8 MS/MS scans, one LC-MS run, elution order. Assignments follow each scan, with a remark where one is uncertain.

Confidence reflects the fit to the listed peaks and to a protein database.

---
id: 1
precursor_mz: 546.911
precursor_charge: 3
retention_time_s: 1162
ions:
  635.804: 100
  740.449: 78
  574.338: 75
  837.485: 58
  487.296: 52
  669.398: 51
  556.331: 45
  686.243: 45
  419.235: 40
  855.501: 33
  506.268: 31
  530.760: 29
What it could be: {"PC[+57.0215]SEETPAIS[+79.9663]PSKR": 0.75, "PC[+57.0215]SEET[+79.9663]PAISPSKR": 0.05, "PC[+57.0215]S[+79.9663]EETPAISPSKR": 0.05}
Same sequence; the site is what is uncertain.
From protein: Isoform 2 of Deoxyuridine 5'-triphosphate nucleotidohydrolase, mitochondrial (DUT, P33316-2); Protein's organism: Homo sapiens; Neutral mass: 1637.711 Da
Labelled peaks for the first candidate:
* 487.30 = y4
* 556.33 = y5-H3PO4
* 669.40 = y6-H3PO4
* 686.24 = b6-H2O
* 740.45 = y7-H3PO4
* 837.49 = y8-H3PO4

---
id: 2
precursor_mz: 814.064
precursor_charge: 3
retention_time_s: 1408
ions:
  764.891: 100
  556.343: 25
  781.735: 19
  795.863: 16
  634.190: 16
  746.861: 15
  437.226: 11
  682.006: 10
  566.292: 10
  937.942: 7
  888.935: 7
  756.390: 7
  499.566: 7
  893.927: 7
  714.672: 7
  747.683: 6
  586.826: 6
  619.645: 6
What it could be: {"SLVHEVGKPPQDVTDDS[+79.9663]PPSKK": 0.55, "something unlisted": 0.45}
Neutral mass: 2439.170 Da
Labelled peaks:
* 556.34 = y5
* 566.29 = b5
* 586.83 = b11²⁺
* 746.86 = y14-H3PO4²⁺
* 795.86 = y14²⁺
* 893.93 = b17-H3PO4²⁺
* 937.94 = y17²⁺

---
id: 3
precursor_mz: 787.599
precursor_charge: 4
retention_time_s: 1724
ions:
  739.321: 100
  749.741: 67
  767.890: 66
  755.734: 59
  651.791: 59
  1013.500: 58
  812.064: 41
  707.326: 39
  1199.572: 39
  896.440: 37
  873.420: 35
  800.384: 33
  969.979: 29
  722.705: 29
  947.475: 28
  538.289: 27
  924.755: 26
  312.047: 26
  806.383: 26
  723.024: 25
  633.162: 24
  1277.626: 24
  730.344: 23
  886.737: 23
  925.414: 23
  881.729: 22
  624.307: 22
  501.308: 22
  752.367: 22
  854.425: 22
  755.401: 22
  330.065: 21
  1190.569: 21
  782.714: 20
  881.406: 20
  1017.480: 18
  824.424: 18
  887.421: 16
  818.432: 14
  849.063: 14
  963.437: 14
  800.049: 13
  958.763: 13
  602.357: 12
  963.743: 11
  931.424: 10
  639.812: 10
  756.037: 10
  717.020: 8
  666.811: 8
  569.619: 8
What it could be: {"AS[+79.9663]TNNESSNHSFGSLGSLSDKESETPEKK": 0.25, "ASTNNES[+79.9663]SNHSFGSLGSLSDKESETPEKK": 0.25, "ASTNNESS[+79.9663]NHSFGSLGSLSDKESETPEKK": 0.20, "AST[+79.9663]NNESSNHSFGSLGSLSDKESETPEKK": 0.15, "something unlisted": 0.15}
Same sequence; the site is what is uncertain.
From protein: Serine/threonine-protein kinase tousled-like 1 (TLK1, Q9UKI8); Protein's organism: Homo sapiens; Neutral mass: 3146.367 Da
Labelled peaks for the first candidate:
* 501.31 = y4
* 538.29 = y9²⁺
* 602.36 = y5
* 767.89 = y14²⁺
* 818.43 = y7
* 824.42 = y15²⁺
* 896.44 = y17²⁺
* 947.48 = y8
* 969.98 = y18²⁺
* 1013.50 = y19²⁺
* 1190.57 = y10
* 1277.63 = y11

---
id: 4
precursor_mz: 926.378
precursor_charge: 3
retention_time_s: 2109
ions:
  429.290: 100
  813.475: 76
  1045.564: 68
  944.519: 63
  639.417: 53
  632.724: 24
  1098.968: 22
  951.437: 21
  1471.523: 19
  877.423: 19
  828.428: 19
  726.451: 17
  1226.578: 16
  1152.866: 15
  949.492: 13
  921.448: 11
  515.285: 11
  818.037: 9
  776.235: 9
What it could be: {"LDSSEMDHS[+79.9663]ENEDYTMSSPLPGKK": 0.70, "LDSS[+79.9663]EMDHSENEDYTMSSPLPGKK": 0.10, "LDS[+79.9663]SEMDHSENEDYTMSSPLPGKK": 0.10}
Same sequence; the site is what is uncertain.
From protein: Sister chromatid cohesion protein PDS5 homolog B (PDS5B, Q9NTI5); Protein's organism: Homo sapiens; Neutral mass: 2776.112 Da
Labelled peaks for the first candidate:
* 429.29 = y4
* 639.42 = y6
* 726.45 = y7
* 813.48 = y8
* 944.52 = y9
* 951.44 = y17-H3PO4²⁺
* 1045.56 = y10
* 1471.52 = b13-H3PO4

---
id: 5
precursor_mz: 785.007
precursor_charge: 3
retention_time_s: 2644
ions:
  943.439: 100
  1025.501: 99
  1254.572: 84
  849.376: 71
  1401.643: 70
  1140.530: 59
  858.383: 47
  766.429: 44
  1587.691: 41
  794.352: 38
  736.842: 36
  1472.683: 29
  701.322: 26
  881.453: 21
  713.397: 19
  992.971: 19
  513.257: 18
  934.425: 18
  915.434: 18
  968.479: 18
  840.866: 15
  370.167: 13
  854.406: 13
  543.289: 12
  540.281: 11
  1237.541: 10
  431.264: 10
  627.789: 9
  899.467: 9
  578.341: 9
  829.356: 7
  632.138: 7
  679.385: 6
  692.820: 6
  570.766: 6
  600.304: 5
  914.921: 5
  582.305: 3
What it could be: {"SNS[+79.9663]VGIQDAFNDGSDSTFQKR": 0.60, "S[+79.9663]NSVGIQDAFNDGSDSTFQKR": 0.35}
Same sequence; the site is what is uncertain.
From protein: AT-rich interactive domain-containing protein 1A (ARID1A, O14497); Protein's organism: Homo sapiens; Neutral mass: 2351.999 Da
Labelled peaks for the first candidate:
* 370.17 = b4-H3PO4
* 513.26 = y9²⁺
* 540.28 = b6-H3PO4
* 570.77 = y10²⁺
* 578.34 = y4
* 627.79 = y11²⁺
* 679.39 = y5
* 701.32 = y12²⁺
* 736.84 = y13²⁺
* 766.43 = y6
* 794.35 = y14²⁺
* 849.38 = y15-H2O²⁺
* 854.41 = b9-H3PO4
* 858.38 = y15²⁺
* 881.45 = y7
* 914.92 = y16²⁺
* 934.43 = y17-H2O²⁺
* 943.44 = y17²⁺
* 968.48 = y8
* 992.97 = y18²⁺
* 1025.50 = y9
* 1140.53 = y10
* 1237.54 = y11-NH3
* 1254.57 = y11
* 1401.64 = y12
* 1472.68 = y13
* 1587.69 = y14

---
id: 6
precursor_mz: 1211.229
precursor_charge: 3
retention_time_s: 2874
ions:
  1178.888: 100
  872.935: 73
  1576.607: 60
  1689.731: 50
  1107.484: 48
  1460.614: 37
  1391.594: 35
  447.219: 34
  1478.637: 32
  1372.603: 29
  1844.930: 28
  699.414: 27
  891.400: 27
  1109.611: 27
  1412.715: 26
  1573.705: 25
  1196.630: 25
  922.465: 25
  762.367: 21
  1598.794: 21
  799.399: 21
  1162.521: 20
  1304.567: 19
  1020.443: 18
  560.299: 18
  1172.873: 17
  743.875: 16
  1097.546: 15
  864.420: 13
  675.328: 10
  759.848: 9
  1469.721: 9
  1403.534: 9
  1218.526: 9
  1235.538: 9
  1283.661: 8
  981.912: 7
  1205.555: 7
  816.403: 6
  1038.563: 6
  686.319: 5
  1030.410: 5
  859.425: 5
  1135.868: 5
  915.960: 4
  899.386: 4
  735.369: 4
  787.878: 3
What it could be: {"LIAASSRPNQASSEGQFVVLSSS[+79.9663]QSEESDLGEGGK": 0.75, "LIAASSRPNQASSEGQFVVLSS[+79.9663]SQSEESDLGEGGK": 0.15}
Same sequence; the site is what is uncertain.
From protein: DCC-interacting protein 13-alpha (APPL1, Q9UKG1); Protein's organism: Homo sapiens; Neutral mass: 3630.665 Da
Labelled peaks for the first candidate:
* 447.22 = y5
* 560.30 = y6
* 675.33 = y7
* 699.41 = b7
* 735.37 = b15²⁺
* 762.37 = y8
* 799.40 = b16²⁺
* 864.42 = b17-NH3²⁺
* 872.94 = b17²⁺
* 891.40 = y9
* 922.47 = b18²⁺
* 1020.44 = y10
* 1038.56 = b10
* 1107.48 = y11
* 1109.61 = b11
* 1196.63 = b12
* 1205.56 = precursor-NH3³⁺
* 1218.53 = y23²⁺
* 1235.54 = y12
* 1283.66 = b13
* 1304.57 = y13-H3PO4
* 1391.59 = y14-H3PO4
* 1412.72 = b14
* 1469.72 = b15
* 1478.64 = y15-H3PO4
* 1576.61 = y15

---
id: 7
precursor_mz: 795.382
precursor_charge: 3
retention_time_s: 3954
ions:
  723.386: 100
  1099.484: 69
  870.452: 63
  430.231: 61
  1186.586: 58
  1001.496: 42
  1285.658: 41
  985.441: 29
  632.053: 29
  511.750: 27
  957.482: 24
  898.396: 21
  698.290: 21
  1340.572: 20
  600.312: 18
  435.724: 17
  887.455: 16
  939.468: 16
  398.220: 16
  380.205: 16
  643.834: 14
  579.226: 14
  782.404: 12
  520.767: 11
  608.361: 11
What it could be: {"HFLPLDFSTQVNSSLTS[+79.9663]PTGR": 0.80, "HFLPLDFSTQVNSSLTSPT[+79.9663]GR": 0.10, "HFLPLDFSTQVNSSLT[+79.9663]SPTGR": 0.10}
Same sequence; the site is what is uncertain.
From protein: Retinoic acid receptor RXR-alpha (RXRA, P19793); Protein's organism: Homo sapiens; Neutral mass: 2383.124 Da
Labelled peaks for the first candidate:
* 380.21 = b3-H2O
* 398.22 = b3
* 435.72 = b7²⁺
* 520.77 = b9-H2O²⁺
* 579.23 = y5-H2O
* 600.31 = y6-H3PO4
* 608.36 = b5
* 698.29 = y6
* 723.39 = b6
* 782.40 = y15-H3PO4²⁺
* 870.45 = b7
* 887.46 = y9-H3PO4
* 898.40 = y8
* 939.47 = b8-H2O
* 957.48 = b8
* 985.44 = y9
* 1001.50 = y10-H3PO4
* 1099.48 = y10
* 1186.59 = b10
* 1285.66 = b11

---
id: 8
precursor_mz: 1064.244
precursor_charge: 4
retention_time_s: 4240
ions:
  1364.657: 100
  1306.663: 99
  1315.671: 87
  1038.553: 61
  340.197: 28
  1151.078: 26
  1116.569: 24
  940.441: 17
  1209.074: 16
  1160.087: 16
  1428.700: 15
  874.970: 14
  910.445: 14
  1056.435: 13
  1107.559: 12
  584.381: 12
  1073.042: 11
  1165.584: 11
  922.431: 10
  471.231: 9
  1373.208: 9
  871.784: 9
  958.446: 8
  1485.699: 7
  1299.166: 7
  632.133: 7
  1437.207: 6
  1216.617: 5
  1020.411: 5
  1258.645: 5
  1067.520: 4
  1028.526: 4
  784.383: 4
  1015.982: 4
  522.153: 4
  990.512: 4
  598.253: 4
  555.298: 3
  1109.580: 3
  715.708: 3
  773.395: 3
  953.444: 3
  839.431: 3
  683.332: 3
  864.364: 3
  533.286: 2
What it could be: {"SSS[+79.9663]PTSSLTQPIEMPTLSSS[+79.9663]PTEERPTVGPGQQDNPLLK": 0.40, "SS[+79.9663]SPTSSLTQPIEMPTLSSS[+79.9663]PTEERPTVGPGQQDNPLLK": 0.10, "SSSPTS[+79.9663]SLTQPIEMPTLSSS[+79.9663]PTEERPTVGPGQQDNPLLK": 0.05, "SSSPTSS[+79.9663]LTQPIEMPTLSSS[+79.9663]PTEERPTVGPGQQDNPLLK": 0.05, "something unlisted": 0.40}
Same sequence; the site is what is uncertain.
Neutral mass: 4252.947 Da
Labelled peaks for the first candidate:
* 471.23 = internal PIEM
* 522.15 = b5-H2O
* 555.30 = y10²⁺
* 584.38 = y5
* 874.97 = y16²⁺
* 958.45 = b10-H3PO4
* 1038.55 = y19²⁺
* 1056.44 = b10
* 1073.04 = y20-H3PO4²⁺
* 1109.58 = y10
* 1116.57 = y21-H3PO4²⁺
* 1160.09 = y22-H3PO4²⁺
* 1209.07 = y22²⁺
* 1216.62 = y23-H3PO4²⁺
* 1315.67 = y25-H3PO4²⁺
* 1364.66 = y25²⁺
* 1485.70 = y27-H2O²⁺

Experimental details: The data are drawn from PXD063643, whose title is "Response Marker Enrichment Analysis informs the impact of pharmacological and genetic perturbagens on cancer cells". The sample derives from Homo sapiens. Sample details: strain: HL-60; material: acute myeloid leukaemia cell line cells; health: acute myeloid leukaemia; treatment: cytarabine; dose: 2 µM; time: 6 h; extract: phosphopeptide enrichment (TiO2). The proteins were cleaved with trypsin. The spectra were recorded on Q Exactive.